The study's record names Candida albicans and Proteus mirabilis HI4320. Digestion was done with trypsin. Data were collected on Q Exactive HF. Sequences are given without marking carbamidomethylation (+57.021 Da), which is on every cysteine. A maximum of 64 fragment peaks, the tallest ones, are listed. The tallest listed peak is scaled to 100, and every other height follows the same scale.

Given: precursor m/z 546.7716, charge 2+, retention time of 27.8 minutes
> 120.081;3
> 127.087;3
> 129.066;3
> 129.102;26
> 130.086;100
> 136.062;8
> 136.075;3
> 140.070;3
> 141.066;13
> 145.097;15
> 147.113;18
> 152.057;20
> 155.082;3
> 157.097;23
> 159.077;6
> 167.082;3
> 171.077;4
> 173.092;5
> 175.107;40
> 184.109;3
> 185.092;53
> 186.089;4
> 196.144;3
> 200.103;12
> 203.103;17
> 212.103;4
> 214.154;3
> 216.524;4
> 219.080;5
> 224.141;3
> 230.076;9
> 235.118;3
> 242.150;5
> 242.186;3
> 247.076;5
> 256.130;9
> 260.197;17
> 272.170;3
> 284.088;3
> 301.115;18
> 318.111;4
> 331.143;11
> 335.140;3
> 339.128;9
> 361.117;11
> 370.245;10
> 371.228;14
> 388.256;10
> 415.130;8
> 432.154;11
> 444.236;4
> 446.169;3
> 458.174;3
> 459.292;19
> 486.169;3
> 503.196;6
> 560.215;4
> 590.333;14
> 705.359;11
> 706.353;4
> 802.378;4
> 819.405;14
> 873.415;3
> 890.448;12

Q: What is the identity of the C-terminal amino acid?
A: That is lysine (K).

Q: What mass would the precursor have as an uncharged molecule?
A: That works out to 1091.529 Da: (m/z − 1.00728) × 2.

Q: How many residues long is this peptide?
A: Residue count: 10.

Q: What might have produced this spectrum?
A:
#1 TTANDMAQLK, 0.99

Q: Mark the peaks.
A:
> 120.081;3 unknown
> 127.087;3 unknown
> 129.066;3 unknown
> 129.102;26 y1-H2O
> 130.086;100 y1-NH3
> 136.062;8 unknown
> 136.075;3 unknown
> 140.070;3 unknown
> 141.066;13 unknown
> 145.097;15 int(TA-CO)
> 147.113;18 y1
> 152.057;20 unknown
> 155.082;3 int(TA-H2O)
> 157.097;23 unknown
> 159.077;6 unknown
> 167.082;3 unknown
> 171.077;4 unknown
> 173.092;5 int(TA)
> 175.107;40 a2
> 184.109;3 unknown
> 185.092;53 b2-H2O
> 186.089;4 int(AN)
> 196.144;3 unknown
> 200.103;12 int(AQ)
> 203.103;17 b2
> 212.103;4 unknown
> 214.154;3 int(QL-CO)
> 216.524;4 unknown
> 219.080;5 int(DM-CO)
> 224.141;3 unknown
> 230.076;9 int(ND)
> 235.118;3 unknown
> 242.150;5 int(QL)
> 242.186;3 y2-H2O
> 247.076;5 int(DM)
> 256.130;9 b3-H2O
> 260.197;17 y2
> 272.170;3 unknown
> 284.088;3 unknown
> 301.115;18 int(AND)
> 318.111;4 int(DMA)
> 331.143;11 int(MAQ)
> 335.140;3 unknown
> 339.128;9 unknown
> 361.117;11 int(NDM)
> 370.245;10 y3-H2O
> 371.228;14 y3-NH3
> 388.256;10 y3
> 415.130;8 unknown
> 432.154;11 int(ANDM)
> 444.236;4 unknown
> 446.169;3 int(DMAQ)
> 458.174;3 unknown
> 459.292;19 y4
> 486.169;3 unknown
> 503.196;6 unknown
> 560.215;4 unknown
> 590.333;14 y5
> 705.359;11 y6
> 706.353;4 unknown
> 802.378;4 y7-NH3
> 819.405;14 y7
> 873.415;3 y8-NH3
> 890.448;12 y8

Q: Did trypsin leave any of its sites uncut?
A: No, none.

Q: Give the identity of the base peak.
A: The identity of the m/z 130.086 peak is y1-NH3: the last residue (K), charge 1+ after loss of ammonia.